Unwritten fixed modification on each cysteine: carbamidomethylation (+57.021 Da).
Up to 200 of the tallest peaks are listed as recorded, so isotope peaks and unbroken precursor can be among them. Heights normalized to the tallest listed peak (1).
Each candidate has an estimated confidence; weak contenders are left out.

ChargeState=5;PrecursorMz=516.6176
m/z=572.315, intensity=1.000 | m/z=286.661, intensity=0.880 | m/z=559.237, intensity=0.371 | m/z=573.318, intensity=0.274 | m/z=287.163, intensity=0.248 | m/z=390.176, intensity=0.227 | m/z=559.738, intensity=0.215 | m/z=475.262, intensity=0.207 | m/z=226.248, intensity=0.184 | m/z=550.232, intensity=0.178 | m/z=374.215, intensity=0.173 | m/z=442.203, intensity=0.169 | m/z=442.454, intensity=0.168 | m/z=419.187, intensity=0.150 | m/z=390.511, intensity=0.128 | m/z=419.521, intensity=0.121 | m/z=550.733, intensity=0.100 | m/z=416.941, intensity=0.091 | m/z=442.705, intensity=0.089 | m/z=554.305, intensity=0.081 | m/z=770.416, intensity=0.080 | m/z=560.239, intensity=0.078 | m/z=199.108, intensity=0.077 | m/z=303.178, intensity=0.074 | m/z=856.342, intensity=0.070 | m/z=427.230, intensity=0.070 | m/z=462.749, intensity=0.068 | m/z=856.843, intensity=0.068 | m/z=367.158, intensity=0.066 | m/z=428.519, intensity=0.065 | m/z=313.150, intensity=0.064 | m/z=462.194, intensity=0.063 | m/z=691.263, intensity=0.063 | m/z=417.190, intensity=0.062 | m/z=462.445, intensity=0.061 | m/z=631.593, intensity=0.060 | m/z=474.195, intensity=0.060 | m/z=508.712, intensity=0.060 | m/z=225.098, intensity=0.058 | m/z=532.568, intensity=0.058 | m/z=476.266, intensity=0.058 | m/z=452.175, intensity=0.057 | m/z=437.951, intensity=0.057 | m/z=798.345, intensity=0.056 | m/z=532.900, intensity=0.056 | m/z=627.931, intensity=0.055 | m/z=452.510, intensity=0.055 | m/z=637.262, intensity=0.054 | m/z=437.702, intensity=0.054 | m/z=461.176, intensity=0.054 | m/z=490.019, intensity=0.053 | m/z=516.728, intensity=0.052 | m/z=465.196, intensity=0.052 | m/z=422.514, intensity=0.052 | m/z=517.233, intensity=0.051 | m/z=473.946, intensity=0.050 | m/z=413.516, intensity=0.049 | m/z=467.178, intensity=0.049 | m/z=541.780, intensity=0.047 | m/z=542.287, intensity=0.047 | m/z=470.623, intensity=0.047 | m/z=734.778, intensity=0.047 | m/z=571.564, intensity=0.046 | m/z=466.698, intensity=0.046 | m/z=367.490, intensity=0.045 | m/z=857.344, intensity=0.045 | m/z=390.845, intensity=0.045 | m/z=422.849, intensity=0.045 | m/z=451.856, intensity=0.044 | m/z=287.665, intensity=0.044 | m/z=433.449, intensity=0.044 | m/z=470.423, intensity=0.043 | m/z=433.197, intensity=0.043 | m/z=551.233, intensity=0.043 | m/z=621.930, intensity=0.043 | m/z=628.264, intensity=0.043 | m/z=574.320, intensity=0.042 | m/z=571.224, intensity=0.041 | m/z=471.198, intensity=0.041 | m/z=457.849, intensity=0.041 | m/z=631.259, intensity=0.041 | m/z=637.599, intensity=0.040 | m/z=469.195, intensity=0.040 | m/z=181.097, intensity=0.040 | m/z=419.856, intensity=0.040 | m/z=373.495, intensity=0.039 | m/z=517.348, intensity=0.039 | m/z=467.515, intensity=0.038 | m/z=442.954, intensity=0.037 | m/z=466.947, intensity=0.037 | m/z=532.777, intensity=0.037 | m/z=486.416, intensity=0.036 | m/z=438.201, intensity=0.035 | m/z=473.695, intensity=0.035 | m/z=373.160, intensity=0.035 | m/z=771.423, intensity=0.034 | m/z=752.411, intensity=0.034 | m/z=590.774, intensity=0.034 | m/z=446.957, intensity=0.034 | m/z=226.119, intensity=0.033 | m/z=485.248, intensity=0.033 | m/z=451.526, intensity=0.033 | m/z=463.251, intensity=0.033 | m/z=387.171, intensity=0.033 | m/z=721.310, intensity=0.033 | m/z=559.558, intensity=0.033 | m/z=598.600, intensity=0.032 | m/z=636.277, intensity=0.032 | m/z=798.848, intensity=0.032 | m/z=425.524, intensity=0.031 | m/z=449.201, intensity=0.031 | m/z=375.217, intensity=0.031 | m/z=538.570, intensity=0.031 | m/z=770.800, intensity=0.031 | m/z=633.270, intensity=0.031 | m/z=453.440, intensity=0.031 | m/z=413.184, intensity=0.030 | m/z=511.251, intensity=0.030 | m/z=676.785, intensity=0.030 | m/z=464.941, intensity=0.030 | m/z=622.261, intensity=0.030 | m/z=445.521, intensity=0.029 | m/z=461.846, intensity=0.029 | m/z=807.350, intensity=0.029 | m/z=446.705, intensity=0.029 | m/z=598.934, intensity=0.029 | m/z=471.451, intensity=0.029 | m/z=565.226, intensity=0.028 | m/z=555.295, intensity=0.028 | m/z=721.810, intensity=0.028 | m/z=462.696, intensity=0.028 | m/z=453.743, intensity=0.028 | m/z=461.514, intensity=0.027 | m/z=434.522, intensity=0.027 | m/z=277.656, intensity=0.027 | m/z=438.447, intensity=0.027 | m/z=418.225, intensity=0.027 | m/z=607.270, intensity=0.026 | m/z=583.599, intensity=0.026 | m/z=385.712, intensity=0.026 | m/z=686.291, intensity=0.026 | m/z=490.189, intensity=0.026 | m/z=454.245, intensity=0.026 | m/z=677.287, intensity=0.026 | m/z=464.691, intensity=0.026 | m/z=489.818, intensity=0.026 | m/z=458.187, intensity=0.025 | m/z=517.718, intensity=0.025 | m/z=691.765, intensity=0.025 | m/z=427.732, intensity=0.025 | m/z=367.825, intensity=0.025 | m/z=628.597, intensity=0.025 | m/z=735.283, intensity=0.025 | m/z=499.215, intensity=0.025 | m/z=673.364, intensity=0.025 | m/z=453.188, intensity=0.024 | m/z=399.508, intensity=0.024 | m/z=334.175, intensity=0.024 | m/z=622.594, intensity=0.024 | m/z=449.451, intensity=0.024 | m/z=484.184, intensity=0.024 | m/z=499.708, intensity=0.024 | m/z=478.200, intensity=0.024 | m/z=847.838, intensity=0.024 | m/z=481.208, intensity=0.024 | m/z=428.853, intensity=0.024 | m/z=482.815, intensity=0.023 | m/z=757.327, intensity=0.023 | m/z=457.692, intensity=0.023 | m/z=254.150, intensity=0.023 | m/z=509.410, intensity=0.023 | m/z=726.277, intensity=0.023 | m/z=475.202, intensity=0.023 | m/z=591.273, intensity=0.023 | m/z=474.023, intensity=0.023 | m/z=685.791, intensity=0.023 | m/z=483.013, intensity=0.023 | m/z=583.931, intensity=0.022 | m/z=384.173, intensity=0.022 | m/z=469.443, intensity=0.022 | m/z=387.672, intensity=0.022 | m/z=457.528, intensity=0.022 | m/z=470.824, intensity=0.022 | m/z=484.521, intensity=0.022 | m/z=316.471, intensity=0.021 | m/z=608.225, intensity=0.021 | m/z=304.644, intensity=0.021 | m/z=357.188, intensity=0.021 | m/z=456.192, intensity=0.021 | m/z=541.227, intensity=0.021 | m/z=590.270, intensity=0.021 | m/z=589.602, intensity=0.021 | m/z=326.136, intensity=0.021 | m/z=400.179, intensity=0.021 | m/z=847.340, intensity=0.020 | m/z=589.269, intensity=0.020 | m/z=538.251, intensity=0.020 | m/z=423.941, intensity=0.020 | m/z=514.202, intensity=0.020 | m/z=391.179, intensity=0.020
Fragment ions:
181.097,TP-H2O internal
199.108,TP internal
225.098,b2
277.656,y6-H2O^2+
286.661,y6^2+
287.163,y6^2+ M+1
287.665,y6^2+ M+2
303.178,y3
357.188,y4-NH3
374.215,y4
375.217,y4 M+1
385.712,y8^2+
387.171,b6^2+
387.672,b6^2+ M+1
427.230,y9-H3PO4^2+
427.732,y9-H3PO4^2+ M+1
462.749,y10-H3PO4^2+
463.251,y10-H3PO4^2+ M+1
465.196,b8-H3PO4^2+
467.178,b12^3+
467.515,b12^3+ M+1
475.262,y5
476.266,y5 M+1
481.208,b4-H2O
499.215,b4
508.712,b9-H3PO4^2+
538.251,y11-H2O^2+
541.780,y12-H3PO4^2+
542.287,y12-H3PO4^2+ M+1
554.305,y6-H2O
559.237,b10-H3PO4^2+
559.738,b10-H3PO4^2+ M+1
560.239,b10-H3PO4^2+ M+2
572.315,y6
573.318,y6 M+1
574.320,y6 M+2
590.774,y12^2+
591.273,y12^2+ M+1
608.225,b10^2+
636.277,b5
673.364,y7
691.263,b12-H2O^2+
691.765,b12-H2O^2+ M+1
734.778,b13-H2O^2+
735.283,b13-H2O^2+ M+1
752.411,y8-H2O
770.416,y8
771.423,y8 M+1
856.342,b16-H3PO4^2+
856.843,b16-H3PO4^2+ M+1
857.344,b16-H3PO4^2+ M+2
Best hit: HSHHHHS(ph)SSTPSSAAT(ph)PTPTAGAR
Probability correct: 0.40
Other candidates: HSHHHHSS(ph)STPSSAAT(ph)PTPTAGAR 0.25; HSHHHHSSS(ph)TPSSAAT(ph)PTPTAGAR 0.15; anything else 0.20
Same sequence; the site is what is uncertain.

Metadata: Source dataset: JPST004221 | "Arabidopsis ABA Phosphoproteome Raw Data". The sample was sourced from Arabidopsis thaliana. Experimental condition: strain: Col-0; genotype: wild type; material: shoot; treatment: abscisic acid (ABA); dose: 50 µM; time: 90 min; extract: phosphopeptide enrichment (HAMMOC). Digestion was done with trypsin. Spectra were acquired by HCD fragmentation; the instrument was Q Exactive.